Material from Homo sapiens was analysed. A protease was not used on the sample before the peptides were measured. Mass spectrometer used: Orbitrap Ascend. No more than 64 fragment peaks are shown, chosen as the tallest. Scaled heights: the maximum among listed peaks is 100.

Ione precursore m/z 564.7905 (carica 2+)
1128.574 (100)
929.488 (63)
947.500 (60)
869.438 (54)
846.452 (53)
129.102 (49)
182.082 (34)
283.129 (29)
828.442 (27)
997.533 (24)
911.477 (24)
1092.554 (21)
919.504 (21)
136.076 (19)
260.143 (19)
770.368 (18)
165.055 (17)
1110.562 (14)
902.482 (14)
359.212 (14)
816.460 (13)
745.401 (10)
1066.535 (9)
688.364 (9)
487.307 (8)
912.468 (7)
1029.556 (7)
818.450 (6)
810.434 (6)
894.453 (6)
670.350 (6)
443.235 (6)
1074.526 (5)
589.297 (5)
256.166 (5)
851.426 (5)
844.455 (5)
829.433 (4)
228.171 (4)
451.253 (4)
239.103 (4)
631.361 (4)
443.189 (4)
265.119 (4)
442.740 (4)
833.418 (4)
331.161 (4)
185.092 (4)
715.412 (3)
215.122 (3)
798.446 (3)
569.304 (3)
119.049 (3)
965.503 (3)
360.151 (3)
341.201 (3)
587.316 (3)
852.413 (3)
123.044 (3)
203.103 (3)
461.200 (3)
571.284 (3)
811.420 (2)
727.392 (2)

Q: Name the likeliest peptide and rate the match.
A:
#1 MKVKGSNTTY, 99%

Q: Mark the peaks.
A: y1 +Y at 182.082, y2 +T at 283.129, y7 at 770.368, y8 +V at 869.438, y9 +K at 997.533, b2 +MK at 260.143, b3 +V at 359.212, b4 +K at 487.307, b6 +GS at 631.361, b7 +N at 745.401, b8 +T at 846.452, b9 +T at 947.500, y2-H2O at 265.119, y8-H2O at 851.426, y8-NH3 at 852.413, b3-H2O at 341.201, b7-H2O at 727.392, b8-H2O at 828.442, b8-NH3 at 829.433, b9-H2O at 929.488, a9 at 919.504, p at 1128.574, internal TT-H2O at 185.092, internal TT at 203.103, internal KV at 228.171, internal GSNT at 360.151, immonium Y at 136.076

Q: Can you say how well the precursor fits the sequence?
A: The m/z should be 564.7895 in theory, so the error is +1.7 ppm.

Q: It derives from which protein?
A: Mth938 domain-containing protein (AAMDC, Q9H7C9), residues 14 to 23.

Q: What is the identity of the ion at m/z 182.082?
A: m/z 182.082, ion y1, the last residue (Y), charge 1+.